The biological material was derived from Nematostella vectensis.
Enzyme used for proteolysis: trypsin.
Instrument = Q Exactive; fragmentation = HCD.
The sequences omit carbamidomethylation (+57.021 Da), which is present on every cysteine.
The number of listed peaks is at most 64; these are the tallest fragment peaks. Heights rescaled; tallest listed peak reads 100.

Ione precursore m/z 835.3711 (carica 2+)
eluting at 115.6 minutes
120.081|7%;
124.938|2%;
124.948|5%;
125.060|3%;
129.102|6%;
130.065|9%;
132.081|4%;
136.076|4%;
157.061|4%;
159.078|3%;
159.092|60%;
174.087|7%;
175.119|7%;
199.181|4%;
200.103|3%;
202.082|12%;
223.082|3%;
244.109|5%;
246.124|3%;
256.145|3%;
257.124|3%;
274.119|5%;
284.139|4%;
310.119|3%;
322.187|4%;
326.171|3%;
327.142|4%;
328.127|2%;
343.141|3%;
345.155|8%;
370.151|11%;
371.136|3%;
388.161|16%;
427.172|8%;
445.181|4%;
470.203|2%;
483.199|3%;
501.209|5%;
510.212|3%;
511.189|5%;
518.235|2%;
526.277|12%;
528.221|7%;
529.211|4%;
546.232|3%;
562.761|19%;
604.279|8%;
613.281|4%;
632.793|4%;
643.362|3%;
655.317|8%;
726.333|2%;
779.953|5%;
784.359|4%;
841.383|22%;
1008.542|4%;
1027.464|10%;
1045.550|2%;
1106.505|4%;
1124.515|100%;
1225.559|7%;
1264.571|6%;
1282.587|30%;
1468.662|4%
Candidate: NSWGTPWGEEGFFR [0.99]
Mods: none | Chemical formula: C78H100N20O22 | Theoretical neutral mass: 1668.7321 Da | Mass error: -2.7 ppm | Species: Nematostella vectensis | Precursor neutral mass: 1668.728 Da
Peak assignments: {"y1": 175.119, "y2": 322.187, "y4": 526.277, "y5": 655.317, "y6": 784.359, "y7": 841.383, "y8": 1027.464, "y9": 1124.515, "y9++": 562.761, "y10": 1225.559, "y10++": 613.281, "y11": 1282.587, "y12": 1468.662, "b2": 202.082, "b3": 388.161, "b4": 445.181, "b5": 546.232, "y9-H2O": 1106.505, "y10-H2O++": 604.279, "y11-H2O": 1264.571, "y11-H2O++": 632.793, "y12-NH3++": 726.333, "b3-H2O": 370.151, "b3-NH3": 371.136, "b4-H2O": 427.172, "b5-H2O": 528.221, "b5-NH3": 529.211, "a2": 174.087, "a5": 518.235, "internal-GT": 159.078, "internal-WG": 244.109, "internal-SW-CO": 246.124, "internal-PW-CO": 256.145, "internal-SW": 274.119, "internal-PW": 284.139, "internal-WGT-H2O": 327.142, "internal-WGT": 345.155, "internal-PWGE": 470.203, "Imm-F": 120.081, "Imm-W": 159.092}